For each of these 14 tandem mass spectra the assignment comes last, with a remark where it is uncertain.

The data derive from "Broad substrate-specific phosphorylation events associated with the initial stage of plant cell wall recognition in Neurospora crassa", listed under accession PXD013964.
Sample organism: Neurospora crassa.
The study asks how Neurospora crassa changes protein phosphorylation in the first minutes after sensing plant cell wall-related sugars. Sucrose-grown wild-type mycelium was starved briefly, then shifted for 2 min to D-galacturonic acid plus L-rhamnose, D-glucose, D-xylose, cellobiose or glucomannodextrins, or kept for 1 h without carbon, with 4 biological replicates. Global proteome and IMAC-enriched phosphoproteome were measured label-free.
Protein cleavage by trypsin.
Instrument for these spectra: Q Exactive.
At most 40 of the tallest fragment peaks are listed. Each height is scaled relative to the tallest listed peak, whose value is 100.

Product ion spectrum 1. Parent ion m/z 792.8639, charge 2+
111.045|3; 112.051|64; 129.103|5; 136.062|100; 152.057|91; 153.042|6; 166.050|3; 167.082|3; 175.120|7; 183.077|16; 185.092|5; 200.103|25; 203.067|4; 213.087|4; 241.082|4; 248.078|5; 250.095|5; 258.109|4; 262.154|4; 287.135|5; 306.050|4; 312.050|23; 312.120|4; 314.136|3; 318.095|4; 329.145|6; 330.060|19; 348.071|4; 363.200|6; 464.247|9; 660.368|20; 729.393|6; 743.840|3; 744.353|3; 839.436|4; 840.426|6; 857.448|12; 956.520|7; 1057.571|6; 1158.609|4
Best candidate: AQETTVQS(+79.97)PVTTSR, 0.99
Intensity explained: 25% | Bond coverage: 7 of 13 | From protein: Pinin/SDK/MemA protein domain-containing protein (NCU00349, Q7RZL6) | Order not fixed by the main ion series: A1-Q2, T4-S8, P9-V10
What each peak is:
111.045|3 <unassigned>; 112.051|64 <unassigned>; 129.103|5 <unassigned>; 136.062|100 <unassigned>; 152.057|91 <unassigned>; 153.042|6 <unassigned>; 166.050|3 <unassigned>; 167.082|3 <unassigned>; 175.120|7 <y1>; 183.077|16 <b2-NH3>; 185.092|5 <unassigned>; 200.103|25 <b2>; 203.067|4 <unassigned>; 213.087|4 <unassigned>; 241.082|4 <unassigned>; 248.078|5 <unassigned>; 250.095|5 <unassigned>; 258.109|4 <unassigned>; 262.154|4 <y2>; 287.135|5 <unassigned>; 306.050|4 <unassigned>; 312.050|23 <unassigned>; 312.120|4 <b3-NH3>; 314.136|3 <unassigned>; 318.095|4 <unassigned>; 329.145|6 <b3>; 330.060|19 <unassigned>; 348.071|4 <unassigned>; 363.200|6 <y3>; 464.247|9 <y4>; 660.368|20 <y6>; 729.393|6 <y7-H3PO4>; 743.840|3 <unassigned>; 744.353|3 <unassigned>; 839.436|4 <unassigned>; 840.426|6 <unassigned>; 857.448|12 <y8-H3PO4>; 956.520|7 <y9-H3PO4>; 1057.571|6 <y10-H3PO4>; 1158.609|4 <y11-H3PO4>

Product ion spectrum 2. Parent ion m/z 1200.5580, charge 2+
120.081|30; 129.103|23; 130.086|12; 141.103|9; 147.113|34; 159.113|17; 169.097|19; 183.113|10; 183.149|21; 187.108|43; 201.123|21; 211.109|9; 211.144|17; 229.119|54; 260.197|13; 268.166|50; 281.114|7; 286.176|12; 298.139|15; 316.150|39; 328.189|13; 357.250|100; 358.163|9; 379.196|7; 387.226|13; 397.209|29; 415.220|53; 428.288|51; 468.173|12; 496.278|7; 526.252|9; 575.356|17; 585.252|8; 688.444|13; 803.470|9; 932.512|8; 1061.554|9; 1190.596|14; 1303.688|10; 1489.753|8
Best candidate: VSVEVES(+79.97)TGEIEEEDLFAPLK, 0.70; alternatively VSVEVEST(+79.97)GEIEEEDLFAPLK, 0.25
From protein: Oligopeptide transporter (NCU09874, Q7S240)
What each peak is (best match):
120.081|30 <Imm-F>; 129.103|23 <y1-H2O>; 130.086|12 <y1-NH3>; 141.103|9 <unassigned>; 147.113|34 <y1>; 159.113|17 <a2>; 169.097|19 <b2-H2O>; 183.113|10 <unassigned>; 183.149|21 <int PL-CO>; 187.108|43 <b2>; 201.123|21 <int VE-CO>; 211.109|9 <int VE-H2O>; 211.144|17 <int PL>; 229.119|54 <int VE>; 260.197|13 <y2>; 268.166|50 <b3-H2O>; 281.114|7 <unassigned>; 286.176|12 <b3>; 298.139|15 <int SVE-H2O>; 316.150|39 <int SVE>; 328.189|13 <int VEV>; 357.250|100 <y3>; 358.163|9 <int EVE>; 379.196|7 <unassigned>; 387.226|13 <a4>; 397.209|29 <b4-H2O>; 415.220|53 <b4>; 428.288|51 <y4>; 468.173|12 <unassigned>; 496.278|7 <b5-H2O>; 526.252|9 <unassigned>; 575.356|17 <y5>; 585.252|8 <unassigned>; 688.444|13 <y6>; 803.470|9 <y7>; 932.512|8 <y8>; 1061.554|9 <y9>; 1190.596|14 <y10>; 1303.688|10 <y11>; 1489.753|8 <y13>

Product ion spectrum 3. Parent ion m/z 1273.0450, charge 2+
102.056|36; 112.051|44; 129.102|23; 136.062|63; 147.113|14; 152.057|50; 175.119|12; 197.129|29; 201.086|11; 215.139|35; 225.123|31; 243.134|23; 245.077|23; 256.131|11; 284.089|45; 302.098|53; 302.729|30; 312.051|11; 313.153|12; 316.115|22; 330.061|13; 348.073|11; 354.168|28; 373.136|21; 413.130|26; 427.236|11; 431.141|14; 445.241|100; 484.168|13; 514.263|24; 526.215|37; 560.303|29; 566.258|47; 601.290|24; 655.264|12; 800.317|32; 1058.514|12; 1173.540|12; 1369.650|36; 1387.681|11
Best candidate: ELEGDEAGTGTPVDTSSVTSS(+79.97)PSNK, 0.90
Intensity explained: 56% | Bond coverage: 4 of 24 | From protein: Translocation protein (NCU02681, Q7SH48) | Order not fixed by the main ion series: E1-L2, E3-V18, T19-S21, P22-N24
What each peak is:
102.056|36 <a1>; 112.051|44 <unassigned>; 129.102|23 <y1-H2O>; 136.062|63 <unassigned>; 147.113|14 <y1>; 152.057|50 <unassigned>; 175.119|12 <unassigned>; 197.129|29 <unassigned>; 201.086|11 <unassigned>; 215.139|35 <a2>; 225.123|31 <b2-H2O>; 243.134|23 <b2>; 245.077|23 <unassigned>; 256.131|11 <int GTP>; 284.089|45 <int EGD-H2O>; 302.098|53 <int EGD>; 302.729|30 <unassigned>; 312.051|11 <unassigned>; 313.153|12 <unassigned>; 316.115|22 <int DEA>; 330.061|13 <unassigned>; 348.073|11 <unassigned>; 354.168|28 <b3-H2O>; 373.136|21 <int GDEA>; 413.130|26 <unassigned>; 427.236|11 <y4-H2O>; 431.141|14 <int EGDE>; 445.241|100 <y4>; 484.168|13 <unassigned>; 514.263|24 <y5-H3PO4>; 526.215|37 <b5-H2O>; 560.303|29 <unassigned>; 566.258|47 <unassigned>; 601.290|24 <y6-H3PO4>; 655.264|12 <b6-H2O>; 800.317|32 <y7>; 1058.514|12 <unassigned>; 1173.540|12 <unassigned>; 1369.650|36 <unassigned>; 1387.681|11 <y14-H3PO4>

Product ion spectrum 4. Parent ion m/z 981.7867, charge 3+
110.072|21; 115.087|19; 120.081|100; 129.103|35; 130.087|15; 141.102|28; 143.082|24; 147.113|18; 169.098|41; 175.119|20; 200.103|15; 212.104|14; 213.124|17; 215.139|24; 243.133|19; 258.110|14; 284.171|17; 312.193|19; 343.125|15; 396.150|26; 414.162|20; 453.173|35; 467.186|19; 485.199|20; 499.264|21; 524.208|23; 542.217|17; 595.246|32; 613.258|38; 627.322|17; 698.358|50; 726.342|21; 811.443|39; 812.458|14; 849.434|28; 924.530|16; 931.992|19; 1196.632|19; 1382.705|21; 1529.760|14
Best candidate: AAS(+79.97)SDAGAIFSSTPAFGEGNTLLAQTNHK, 0.60; alternatively AASS(+79.97)DAGAIFSSTPAFGEGNTLLAQTNHK, 0.30; alternatively AASSDAGAIFSST(+79.97)PAFGEGNTLLAQTNHK, 0.05
From protein: Catabolite repression protein creC (NCU03965, V5IL09)
What each peak is (best match):
110.072|21 <Imm-H>; 115.087|19 <a2>; 120.081|100 <Imm-F>; 129.103|35 <y1-H2O>; 130.087|15 <y1-NH3>; 141.102|28 <int PA-CO>; 143.082|24 <b2>; 147.113|18 <y1>; 169.098|41 <int PA>; 175.119|20 <unassigned>; 200.103|15 <int AQ>; 212.104|14 <b3-H3PO4>; 213.124|17 <unassigned>; 215.139|24 <int TL>; 243.133|19 <unassigned>; 258.110|14 <unassigned>; 284.171|17 <y2>; 312.193|19 <unassigned>; 343.125|15 <unassigned>; 396.150|26 <unassigned>; 414.162|20 <b5-H3PO4>; 453.173|35 <unassigned>; 467.186|19 <unassigned>; 485.199|20 <b6-H3PO4>; 499.264|21 <y4>; 524.208|23 <unassigned>; 542.217|17 <b7-H3PO4>; 595.246|32 <unassigned>; 613.258|38 <b8-H3PO4>; 627.322|17 <y5>; 698.358|50 <y6>; 726.342|21 <b9-H3PO4>; 811.443|39 <y7>; 812.458|14 <unassigned>; 849.434|28 <y16++>; 924.530|16 <y8>; 931.992|19 <unassigned>; 1196.632|19 <y11>; 1382.705|21 <y13>; 1529.760|14 <y14>

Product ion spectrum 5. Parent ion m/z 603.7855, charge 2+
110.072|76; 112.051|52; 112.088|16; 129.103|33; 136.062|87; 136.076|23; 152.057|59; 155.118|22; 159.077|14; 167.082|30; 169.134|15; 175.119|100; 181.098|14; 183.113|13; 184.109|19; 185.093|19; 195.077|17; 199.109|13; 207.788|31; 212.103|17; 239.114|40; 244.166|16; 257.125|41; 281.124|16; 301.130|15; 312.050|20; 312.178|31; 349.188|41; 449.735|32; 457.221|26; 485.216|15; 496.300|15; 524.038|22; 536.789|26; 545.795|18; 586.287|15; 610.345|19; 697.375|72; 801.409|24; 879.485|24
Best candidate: QTS(+79.97)ISNAIHR, 0.65; alternatively QT(+79.97)SISNAIHR, 0.30
From protein: ER to Golgi transporter (NCU05453, Q1K8R1)
What each peak is (best match):
110.072|76 <Imm-H>; 112.051|52 <unassigned>; 112.088|16 <Imm-R-NH3>; 129.103|33 <unassigned>; 136.062|87 <unassigned>; 136.076|23 <unassigned>; 152.057|59 <unassigned>; 155.118|22 <unassigned>; 159.077|14 <unassigned>; 167.082|30 <unassigned>; 169.134|15 <unassigned>; 175.119|100 <y1>; 181.098|14 <unassigned>; 183.113|13 <unassigned>; 184.109|19 <unassigned>; 185.093|19 <unassigned>; 195.077|17 <unassigned>; 199.109|13 <unassigned>; 207.788|31 <unassigned>; 212.103|17 <b2-H2O>; 239.114|40 <unassigned>; 244.166|16 <unassigned>; 257.125|41 <unassigned>; 281.124|16 <unassigned>; 301.130|15 <unassigned>; 312.050|20 <unassigned>; 312.178|31 <y2>; 349.188|41 <y6++>; 449.735|32 <unassigned>; 457.221|26 <unassigned>; 485.216|15 <unassigned>; 496.300|15 <y4>; 524.038|22 <unassigned>; 536.789|26 <unassigned>; 545.795|18 <unassigned>; 586.287|15 <unassigned>; 610.345|19 <y5>; 697.375|72 <y6>; 801.409|24 <unassigned>; 879.485|24 <y8-H3PO4>

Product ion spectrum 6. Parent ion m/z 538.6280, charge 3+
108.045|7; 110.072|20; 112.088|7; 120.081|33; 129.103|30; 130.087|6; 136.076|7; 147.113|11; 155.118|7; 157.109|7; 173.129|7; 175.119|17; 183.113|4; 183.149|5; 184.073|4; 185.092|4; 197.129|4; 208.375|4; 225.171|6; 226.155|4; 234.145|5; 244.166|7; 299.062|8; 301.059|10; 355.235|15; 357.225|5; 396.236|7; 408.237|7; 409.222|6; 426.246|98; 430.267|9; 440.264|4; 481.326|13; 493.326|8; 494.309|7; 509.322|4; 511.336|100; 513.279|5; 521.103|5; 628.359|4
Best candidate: S(+79.97)LSLPSLGIHVPVSK, 0.70; alternatively SLS(+79.97)LPSLGIHVPVSK, 0.10; alternatively SLSLPS(+79.97)LGIHVPVSK, 0.10
From protein: GDS1 winged helix domain-containing protein (NCU04765, Q7S688)
What each peak is (best match):
108.045|7 <unassigned>; 110.072|20 <Imm-H>; 112.088|7 <unassigned>; 120.081|33 <unassigned>; 129.103|30 <y1-H2O>; 130.087|6 <y1-NH3>; 136.076|7 <unassigned>; 147.113|11 <y1>; 155.118|7 <unassigned>; 157.109|7 <unassigned>; 173.129|7 <unassigned>; 175.119|17 <unassigned>; 183.113|4 <b2-H3PO4>; 183.149|5 <unassigned>; 184.073|4 <unassigned>; 185.092|4 <unassigned>; 197.129|4 <unassigned>; 208.375|4 <unassigned>; 225.171|6 <unassigned>; 226.155|4 <unassigned>; 234.145|5 <y2>; 244.166|7 <unassigned>; 299.062|8 <unassigned>; 301.059|10 <unassigned>; 355.235|15 <unassigned>; 357.225|5 <unassigned>; 396.236|7 <unassigned>; 408.237|7 <unassigned>; 409.222|6 <unassigned>; 426.246|98 <unassigned>; 430.267|9 <y4>; 440.264|4 <unassigned>; 481.326|13 <unassigned>; 493.326|8 <unassigned>; 494.309|7 <unassigned>; 509.322|4 <unassigned>; 511.336|100 <unassigned>; 513.279|5 <unassigned>; 521.103|5 <unassigned>; 628.359|4 <unassigned>

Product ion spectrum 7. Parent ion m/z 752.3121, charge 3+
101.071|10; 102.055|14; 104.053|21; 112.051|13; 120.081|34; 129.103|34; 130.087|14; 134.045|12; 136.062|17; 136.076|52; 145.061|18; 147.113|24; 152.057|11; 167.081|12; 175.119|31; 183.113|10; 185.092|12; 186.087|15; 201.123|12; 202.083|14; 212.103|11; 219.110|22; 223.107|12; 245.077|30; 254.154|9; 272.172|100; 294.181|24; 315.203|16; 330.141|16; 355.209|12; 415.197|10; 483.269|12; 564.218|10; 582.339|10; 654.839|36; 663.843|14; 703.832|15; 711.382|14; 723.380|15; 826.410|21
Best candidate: SGGQPSFTTMSSYDEVQT(+79.97)PR, 0.99
Intensity explained: 58% | Bond coverage: 5 of 19 | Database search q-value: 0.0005 | From protein: SAM and PH domain-containing protein (ham-9, Q7S041) | Order not fixed by the main ion series: S1-G2, P5-T18
What each peak is:
101.071|10 <Imm-Q>; 102.055|14 <Imm-E>; 104.053|21 <Imm-M>; 112.051|13 <unassigned>; 120.081|34 <Imm-F>; 129.103|34 <unassigned>; 130.087|14 <unassigned>; 134.045|12 <unassigned>; 136.062|17 <unassigned>; 136.076|52 <Imm-Y>; 145.061|18 <b2>; 147.113|24 <unassigned>; 152.057|11 <unassigned>; 167.081|12 <int PS-H2O>; 175.119|31 <y1>; 183.113|10 <unassigned>; 185.092|12 <int PS>; 186.087|15 <int GQ>; 201.123|12 <unassigned>; 202.083|14 <b3>; 212.103|11 <unassigned>; 219.110|22 <unassigned>; 223.107|12 <unassigned>; 245.077|30 <int DE>; 254.154|9 <unassigned>; 272.172|100 <y2>; 294.181|24 <unassigned>; 315.203|16 <unassigned>; 330.141|16 <b4>; 355.209|12 <y3-H3PO4>; 415.197|10 <unassigned>; 483.269|12 <y4-H3PO4>; 564.218|10 <y4-NH3>; 582.339|10 <y5-H3PO4>; 654.839|36 <unassigned>; 663.843|14 <unassigned>; 703.832|15 <unassigned>; 711.382|14 <y6-H3PO4>; 723.380|15 <unassigned>; 826.410|21 <y7-H3PO4>

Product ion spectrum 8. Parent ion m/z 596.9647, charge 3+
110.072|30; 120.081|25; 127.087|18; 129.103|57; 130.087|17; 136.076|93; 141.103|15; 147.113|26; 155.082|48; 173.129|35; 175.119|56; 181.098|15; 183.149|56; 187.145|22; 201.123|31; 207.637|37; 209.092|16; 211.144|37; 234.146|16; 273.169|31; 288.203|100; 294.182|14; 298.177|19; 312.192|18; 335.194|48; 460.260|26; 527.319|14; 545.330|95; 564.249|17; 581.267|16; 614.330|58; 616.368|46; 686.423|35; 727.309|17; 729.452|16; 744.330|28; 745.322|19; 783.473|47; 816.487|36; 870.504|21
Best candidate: SS(+79.97)TNLNYLSLAPLTSK, 0.35; alternatively SST(+79.97)NLNYLSLAPLTSK, 0.20; alternatively S(+79.97)STNLNYLSLAPLTSK, 0.20; alternatively SSTNLNY(+79.97)LSLAPLTSK, 0.10
From protein: Uncharacterized protein (NCU01487, Q7RXU5)
What each peak is (best match):
110.072|30 <unassigned>; 120.081|25 <unassigned>; 127.087|18 <unassigned>; 129.103|57 <y1-H2O>; 130.087|17 <y1-NH3>; 136.076|93 <Imm-Y>; 141.103|15 <unassigned>; 147.113|26 <y1>; 155.082|48 <unassigned>; 173.129|35 <unassigned>; 175.119|56 <unassigned>; 181.098|15 <unassigned>; 183.149|56 <unassigned>; 187.145|22 <unassigned>; 201.123|31 <unassigned>; 207.637|37 <unassigned>; 209.092|16 <unassigned>; 211.144|37 <unassigned>; 234.146|16 <y2>; 273.169|31 <y5++>; 288.203|100 <unassigned>; 294.182|14 <int PLT-H2O>; 298.177|19 <unassigned>; 312.192|18 <int PLT>; 335.194|48 <y3>; 460.260|26 <unassigned>; 527.319|14 <y5-H2O>; 545.330|95 <y5>; 564.249|17 <unassigned>; 581.267|16 <unassigned>; 614.330|58 <unassigned>; 616.368|46 <y6>; 686.423|35 <unassigned>; 727.309|17 <unassigned>; 729.452|16 <y7>; 744.330|28 <unassigned>; 745.322|19 <unassigned>; 783.473|47 <unassigned>; 816.487|36 <y8>; 870.504|21 <unassigned>

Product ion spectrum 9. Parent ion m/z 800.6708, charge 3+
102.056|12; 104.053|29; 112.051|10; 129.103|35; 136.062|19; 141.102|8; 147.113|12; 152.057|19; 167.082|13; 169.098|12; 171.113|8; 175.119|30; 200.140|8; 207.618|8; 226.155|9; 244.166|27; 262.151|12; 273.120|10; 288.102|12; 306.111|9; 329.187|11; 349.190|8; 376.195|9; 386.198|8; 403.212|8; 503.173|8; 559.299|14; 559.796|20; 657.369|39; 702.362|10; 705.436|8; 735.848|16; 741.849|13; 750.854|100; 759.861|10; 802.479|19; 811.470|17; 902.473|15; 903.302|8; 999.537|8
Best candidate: KADDDDNEMSIS(+79.97)PTGSPAINSR, 0.70; alternatively KADDDDNEMS(+79.97)ISPTGSPAINSR, 0.15
From protein: Tethering factor for nuclear proteasome sts1 (sts1, Q9C224)
What each peak is (best match):
102.056|12 <Imm-E>; 104.053|29 <Imm-M>; 112.051|10 <unassigned>; 129.103|35 <unassigned>; 136.062|19 <unassigned>; 141.102|8 <unassigned>; 147.113|12 <unassigned>; 152.057|19 <unassigned>; 167.082|13 <unassigned>; 169.098|12 <unassigned>; 171.113|8 <unassigned>; 175.119|30 <y1>; 200.140|8 <b2>; 207.618|8 <unassigned>; 226.155|9 <unassigned>; 244.166|27 <unassigned>; 262.151|12 <y2>; 273.120|10 <unassigned>; 288.102|12 <unassigned>; 306.111|9 <unassigned>; 329.187|11 <y6++>; 349.190|8 <unassigned>; 376.195|9 <y3>; 386.198|8 <unassigned>; 403.212|8 <unassigned>; 503.173|8 <unassigned>; 559.299|14 <unassigned>; 559.796|20 <unassigned>; 657.369|39 <y6>; 702.362|10 <unassigned>; 705.436|8 <unassigned>; 735.848|16 <unassigned>; 741.849|13 <unassigned>; 750.854|100 <unassigned>; 759.861|10 <unassigned>; 802.479|19 <unassigned>; 811.470|17 <unassigned>; 902.473|15 <y9>; 903.302|8 <unassigned>; 999.537|8 <y10>

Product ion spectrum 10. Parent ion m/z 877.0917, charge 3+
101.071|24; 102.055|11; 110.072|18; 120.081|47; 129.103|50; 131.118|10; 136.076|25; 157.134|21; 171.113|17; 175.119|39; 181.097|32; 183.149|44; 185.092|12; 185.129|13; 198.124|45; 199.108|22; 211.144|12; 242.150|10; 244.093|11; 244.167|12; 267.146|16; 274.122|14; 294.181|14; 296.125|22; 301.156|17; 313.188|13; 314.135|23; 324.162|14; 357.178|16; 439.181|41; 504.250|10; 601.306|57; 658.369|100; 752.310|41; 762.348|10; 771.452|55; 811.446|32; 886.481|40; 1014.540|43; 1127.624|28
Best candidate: GSSKPPEDPTDPT(+79.97)LLQDIPSWLR, 0.25; alternatively GSSKPPEDPT(+79.97)DPTLLQDIPSWLR, 0.25; alternatively GSS(+79.97)KPPEDPTDPTLLQDIPSWLR, 0.20; alternatively GS(+79.97)SKPPEDPTDPTLLQDIPSWLR, 0.20
From protein: RNA-binding protein VTS1 (vts1, Q7RZQ3)
What each peak is (best match):
101.071|24 <Imm-Q>; 102.055|11 <Imm-E>; 110.072|18 <unassigned>; 120.081|47 <unassigned>; 129.103|50 <unassigned>; 131.118|10 <unassigned>; 136.076|25 <unassigned>; 157.134|21 <unassigned>; 171.113|17 <unassigned>; 175.119|39 <y1>; 181.097|32 <unassigned>; 183.149|44 <unassigned>; 185.092|12 <unassigned>; 185.129|13 <unassigned>; 198.124|45 <unassigned>; 199.108|22 <unassigned>; 211.144|12 <unassigned>; 242.150|10 <unassigned>; 244.093|11 <unassigned>; 244.167|12 <unassigned>; 267.146|16 <unassigned>; 274.122|14 <unassigned>; 294.181|14 <unassigned>; 296.125|22 <int DPT-H2O>; 301.156|17 <unassigned>; 313.188|13 <int SKP>; 314.135|23 <int DPT>; 324.162|14 <unassigned>; 357.178|16 <int LQD>; 439.181|41 <int PPED>; 504.250|10 <unassigned>; 601.306|57 <unassigned>; 658.369|100 <y5>; 752.310|41 <unassigned>; 762.348|10 <unassigned>; 771.452|55 <y6>; 811.446|32 <unassigned>; 886.481|40 <y7>; 1014.540|43 <y8>; 1127.624|28 <y9>

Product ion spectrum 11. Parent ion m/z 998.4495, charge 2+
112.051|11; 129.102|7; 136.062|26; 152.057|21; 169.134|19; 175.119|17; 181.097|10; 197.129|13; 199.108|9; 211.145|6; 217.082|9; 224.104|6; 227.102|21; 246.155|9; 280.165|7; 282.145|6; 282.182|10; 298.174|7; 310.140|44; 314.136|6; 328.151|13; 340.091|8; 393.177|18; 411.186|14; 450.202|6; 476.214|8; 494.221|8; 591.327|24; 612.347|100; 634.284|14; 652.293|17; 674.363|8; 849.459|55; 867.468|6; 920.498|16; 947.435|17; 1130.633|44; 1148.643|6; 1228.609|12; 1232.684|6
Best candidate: AST(+79.97)PETTPLAPAS(+79.97)PPATAR, 0.55; alternatively AS(+79.97)TPETTPLAPAS(+79.97)PPATAR, 0.25
From protein: Uncharacterized protein (NCU04742, Q7S6G4)
What each peak is (best match):
112.051|11 <unassigned>; 129.102|7 <unassigned>; 136.062|26 <unassigned>; 152.057|21 <unassigned>; 169.134|19 <unassigned>; 175.119|17 <y1>; 181.097|10 <int TP-H2O>; 197.129|13 <unassigned>; 199.108|9 <int TP>; 211.145|6 <int PL>; 217.082|9 <unassigned>; 224.104|6 <unassigned>; 227.102|21 <int PE>; 246.155|9 <y2>; 280.165|7 <unassigned>; 282.145|6 <unassigned>; 282.182|10 <int PLA>; 298.174|7 <unassigned>; 310.140|44 <int PET-H2O>; 314.136|6 <unassigned>; 328.151|13 <int PET>; 340.091|8 <b3>; 393.177|18 <unassigned>; 411.186|14 <unassigned>; 450.202|6 <unassigned>; 476.214|8 <unassigned>; 494.221|8 <unassigned>; 591.327|24 <unassigned>; 612.347|100 <y6>; 634.284|14 <unassigned>; 652.293|17 <unassigned>; 674.363|8 <unassigned>; 849.459|55 <y9-H3PO4>; 867.468|6 <unassigned>; 920.498|16 <y10-H3PO4>; 947.435|17 <y9>; 1130.633|44 <y12-H3PO4>; 1148.643|6 <unassigned>; 1228.609|12 <y12>; 1232.684|6 <unassigned>

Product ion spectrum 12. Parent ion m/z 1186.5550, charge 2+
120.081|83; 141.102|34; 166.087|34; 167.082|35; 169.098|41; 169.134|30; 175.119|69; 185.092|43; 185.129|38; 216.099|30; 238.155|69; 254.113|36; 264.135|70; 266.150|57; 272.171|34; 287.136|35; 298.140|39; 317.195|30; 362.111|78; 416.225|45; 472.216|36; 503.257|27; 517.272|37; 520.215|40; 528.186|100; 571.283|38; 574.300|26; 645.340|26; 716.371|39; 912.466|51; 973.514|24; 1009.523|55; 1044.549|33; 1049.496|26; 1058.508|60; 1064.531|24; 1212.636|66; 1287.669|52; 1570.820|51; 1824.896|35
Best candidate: SPS(+79.97)PVPGGGWASPGLTNNLSPSGR, 0.50; alternatively S(+79.97)PSPVPGGGWASPGLTNNLSPSGR, 0.35
From protein: Alpha-1,6-mannosyltransferase subunit (NCU03055, Q7SCI8)
What each peak is (best match):
120.081|83 <unassigned>; 141.102|34 <unassigned>; 166.087|34 <unassigned>; 167.082|35 <b2-H2O>; 169.098|41 <unassigned>; 169.134|30 <unassigned>; 175.119|69 <y1>; 185.092|43 <b2>; 185.129|38 <unassigned>; 216.099|30 <unassigned>; 238.155|69 <unassigned>; 254.113|36 <b3-H3PO4>; 264.135|70 <unassigned>; 266.150|57 <unassigned>; 272.171|34 <unassigned>; 287.136|35 <unassigned>; 298.140|39 <unassigned>; 317.195|30 <unassigned>; 362.111|78 <int PS(+79.97)P>; 416.225|45 <y4>; 472.216|36 <unassigned>; 503.257|27 <y5>; 517.272|37 <unassigned>; 520.215|40 <unassigned>; 528.186|100 <unassigned>; 571.283|38 <unassigned>; 574.300|26 <unassigned>; 645.340|26 <unassigned>; 716.371|39 <unassigned>; 912.466|51 <unassigned>; 973.514|24 <unassigned>; 1009.523|55 <unassigned>; 1044.549|33 <unassigned>; 1049.496|26 <unassigned>; 1058.508|60 <unassigned>; 1064.531|24 <unassigned>; 1212.636|66 <y12>; 1287.669|52 <unassigned>; 1570.820|51 <unassigned>; 1824.896|35 <y19>

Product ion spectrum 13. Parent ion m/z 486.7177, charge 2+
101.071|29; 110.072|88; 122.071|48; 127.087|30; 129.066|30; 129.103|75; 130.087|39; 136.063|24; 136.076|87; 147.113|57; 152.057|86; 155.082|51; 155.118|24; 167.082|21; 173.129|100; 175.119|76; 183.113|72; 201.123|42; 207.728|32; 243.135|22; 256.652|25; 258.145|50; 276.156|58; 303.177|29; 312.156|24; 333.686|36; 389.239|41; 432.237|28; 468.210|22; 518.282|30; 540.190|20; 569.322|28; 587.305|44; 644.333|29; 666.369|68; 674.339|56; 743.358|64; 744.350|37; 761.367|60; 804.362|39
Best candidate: LSSS(+79.97)EIEK, 0.70; alternatively LSS(+79.97)SEIEK, 0.25
From protein: non-chaperonin molecular chaperone ATPase (hsp70-2, Q7RW06)
What each peak is (best match):
101.071|29 <unassigned>; 110.072|88 <unassigned>; 122.071|48 <unassigned>; 127.087|30 <unassigned>; 129.066|30 <unassigned>; 129.103|75 <y1-H2O>; 130.087|39 <y1-NH3>; 136.063|24 <unassigned>; 136.076|87 <unassigned>; 147.113|57 <y1>; 152.057|86 <unassigned>; 155.082|51 <unassigned>; 155.118|24 <unassigned>; 167.082|21 <unassigned>; 173.129|100 <a2>; 175.119|76 <unassigned>; 183.113|72 <b2-H2O>; 201.123|42 <b2>; 207.728|32 <unassigned>; 243.135|22 <unassigned>; 256.652|25 <unassigned>; 258.145|50 <y2-H2O>; 276.156|58 <y2>; 303.177|29 <unassigned>; 312.156|24 <unassigned>; 333.686|36 <unassigned>; 389.239|41 <y3>; 432.237|28 <unassigned>; 468.210|22 <unassigned>; 518.282|30 <y4>; 540.190|20 <unassigned>; 569.322|28 <unassigned>; 587.305|44 <y5-H3PO4>; 644.333|29 <unassigned>; 666.369|68 <unassigned>; 674.339|56 <y6-H3PO4>; 743.358|64 <unassigned>; 744.350|37 <unassigned>; 761.367|60 <y7-H3PO4>; 804.362|39 <unassigned>

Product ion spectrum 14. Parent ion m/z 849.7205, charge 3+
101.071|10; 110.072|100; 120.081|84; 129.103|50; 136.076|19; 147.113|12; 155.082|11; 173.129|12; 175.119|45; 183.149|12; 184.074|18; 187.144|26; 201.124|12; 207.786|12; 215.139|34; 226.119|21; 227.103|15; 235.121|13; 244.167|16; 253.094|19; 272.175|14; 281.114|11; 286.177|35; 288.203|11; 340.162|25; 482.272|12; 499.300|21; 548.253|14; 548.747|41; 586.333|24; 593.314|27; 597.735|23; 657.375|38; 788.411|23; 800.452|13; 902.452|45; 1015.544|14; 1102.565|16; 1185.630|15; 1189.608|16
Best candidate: QGS(+79.97)PHSATLHDFSSLNMASPQVR, 0.55; alternatively QGSPHS(+79.97)ATLHDFSSLNMASPQVR, 0.20; alternatively QGSPHSAT(+79.97)LHDFSSLNMASPQVR, 0.10
From protein: C2H2 transcription factor (rpn-4, Q1K4S1)
What each peak is (best match):
101.071|10 <a1>; 110.072|100 <Imm-H>; 120.081|84 <Imm-F>; 129.103|50 <unassigned>; 136.076|19 <unassigned>; 147.113|12 <unassigned>; 155.082|11 <unassigned>; 173.129|12 <int SL-CO>; 175.119|45 <y1>; 183.149|12 <unassigned>; 184.074|18 <unassigned>; 187.144|26 <int TL-CO>; 201.124|12 <int SL>; 207.786|12 <unassigned>; 215.139|34 <int TL>; 226.119|21 <int PQ>; 227.103|15 <unassigned>; 235.121|13 <int PH>; 244.167|16 <unassigned>; 253.094|19 <int HD>; 272.175|14 <unassigned>; 281.114|11 <unassigned>; 286.177|35 <int ATL>; 288.203|11 <unassigned>; 340.162|25 <unassigned>; 482.272|12 <y4-NH3>; 499.300|21 <y4>; 548.253|14 <unassigned>; 548.747|41 <unassigned>; 586.333|24 <y5>; 593.314|27 <unassigned>; 597.735|23 <b11-NH3++>; 657.375|38 <y6>; 788.411|23 <y7>; 800.452|13 <unassigned>; 902.452|45 <y8>; 1015.544|14 <y9>; 1102.565|16 <y10>; 1185.630|15 <unassigned>; 1189.608|16 <y11>